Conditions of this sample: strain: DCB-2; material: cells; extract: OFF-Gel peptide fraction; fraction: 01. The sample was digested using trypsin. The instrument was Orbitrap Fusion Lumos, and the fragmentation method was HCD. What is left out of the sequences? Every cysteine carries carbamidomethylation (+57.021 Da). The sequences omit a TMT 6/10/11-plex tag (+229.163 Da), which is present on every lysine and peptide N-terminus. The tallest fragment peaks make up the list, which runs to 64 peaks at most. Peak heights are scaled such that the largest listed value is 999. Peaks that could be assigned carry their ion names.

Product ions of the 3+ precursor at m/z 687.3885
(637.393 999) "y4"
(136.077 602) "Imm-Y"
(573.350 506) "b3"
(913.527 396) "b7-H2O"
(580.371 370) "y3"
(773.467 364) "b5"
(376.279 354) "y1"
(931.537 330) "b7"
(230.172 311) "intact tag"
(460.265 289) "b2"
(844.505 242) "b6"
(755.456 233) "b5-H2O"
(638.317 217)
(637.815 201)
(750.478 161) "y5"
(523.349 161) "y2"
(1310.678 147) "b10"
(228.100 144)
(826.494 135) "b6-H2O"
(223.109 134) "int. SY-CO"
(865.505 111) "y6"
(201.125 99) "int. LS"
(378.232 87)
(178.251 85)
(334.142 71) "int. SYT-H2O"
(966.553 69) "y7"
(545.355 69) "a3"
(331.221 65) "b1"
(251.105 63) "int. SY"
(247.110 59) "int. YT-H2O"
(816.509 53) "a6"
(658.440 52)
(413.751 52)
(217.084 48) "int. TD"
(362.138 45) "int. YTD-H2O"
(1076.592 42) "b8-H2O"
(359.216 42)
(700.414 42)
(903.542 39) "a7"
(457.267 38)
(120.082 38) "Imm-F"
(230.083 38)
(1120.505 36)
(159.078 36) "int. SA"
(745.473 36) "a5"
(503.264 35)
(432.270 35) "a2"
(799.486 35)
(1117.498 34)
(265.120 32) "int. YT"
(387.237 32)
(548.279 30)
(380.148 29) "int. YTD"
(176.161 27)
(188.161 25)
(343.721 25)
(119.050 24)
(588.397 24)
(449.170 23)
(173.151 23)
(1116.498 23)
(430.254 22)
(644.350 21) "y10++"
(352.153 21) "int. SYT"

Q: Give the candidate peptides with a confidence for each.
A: TELLSASYTDIGGFK 0.99